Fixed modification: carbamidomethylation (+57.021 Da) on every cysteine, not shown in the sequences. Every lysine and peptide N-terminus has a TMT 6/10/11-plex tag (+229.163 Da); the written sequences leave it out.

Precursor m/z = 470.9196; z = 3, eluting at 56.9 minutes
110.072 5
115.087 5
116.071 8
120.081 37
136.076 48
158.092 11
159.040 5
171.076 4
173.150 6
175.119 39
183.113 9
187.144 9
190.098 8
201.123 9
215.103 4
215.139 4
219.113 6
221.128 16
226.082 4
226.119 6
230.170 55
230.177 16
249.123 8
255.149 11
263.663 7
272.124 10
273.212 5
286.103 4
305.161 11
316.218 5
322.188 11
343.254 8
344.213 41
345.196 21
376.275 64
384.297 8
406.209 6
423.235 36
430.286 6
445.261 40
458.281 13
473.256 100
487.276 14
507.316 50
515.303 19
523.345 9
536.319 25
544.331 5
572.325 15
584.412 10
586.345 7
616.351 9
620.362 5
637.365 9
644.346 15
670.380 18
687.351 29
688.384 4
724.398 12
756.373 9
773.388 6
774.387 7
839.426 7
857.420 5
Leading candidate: NEVDSTLTFR (very high, 99%)
Modifications: only the fixed ones | Elemental formula: C58[13C]4H100N15[15N]O21 | Theoretical neutral mass: 1409.7353 Da | Error: +1.1 ppm | Intensity explained: 55% | Protein match: Succinate dehydrogenase [ubiquinone] iron-sulfur subunit, mitochondrial (SDHB, P21912) | Precursor neutral mass: 1409.737 Da | Stretches of unproven order: none
Fragment ions:
110.072 5 ?
115.087 5 ?
116.071 8 ?
120.081 37 Imm-F
136.076 48 ?
158.092 11 y1-NH3
159.040 5 ?
171.076 4 ?
173.150 6 ?
175.119 39 y1
183.113 9 ?
187.144 9 internal TL-CO
190.098 8 ?
201.123 9 ?
215.103 4 internal VD
215.139 4 internal TL
219.113 6 ?
221.128 16 internal TF-CO
226.082 4 ?
226.119 6 ?
230.170 55 intact tag
230.177 16 ?
249.123 8 internal TF
255.149 11 ?
263.663 7 ?
272.124 10 ?
273.212 5 ?
286.103 4 ?
305.161 11 y2-NH3
316.218 5 a1
322.188 11 y2
343.254 8 ?
344.213 41 b1
345.196 21 ?
376.275 64 ?
384.297 8 ?
406.209 6 y3-NH3
423.235 36 y3
430.286 6 ?
445.261 40 a2
458.281 13 ?
473.256 100 b2
487.276 14 ?
507.316 50 ?
515.303 19 ?
523.345 9 ?
536.319 25 y4
544.331 5 a3
572.325 15 b3
584.412 10 ?
586.345 7 ?
616.351 9 ?
620.362 5 ?
637.365 9 y5
644.346 15 ?
670.380 18 ?
687.351 29 b4
688.384 4 ?
724.398 12 y6
756.373 9 b5-H2O
773.388 6 ?
774.387 7 b5
839.426 7 y7
857.420 5 b6-H2O

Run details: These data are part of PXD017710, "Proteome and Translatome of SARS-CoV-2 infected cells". Sampled organism(s): Homo sapiens. The sample: run type: fraction series; material: cells; fraction: 2. Peptides were produced with trypsin as the protease. Fragment spectra were generated by HCD and measured on Q Exactive HF.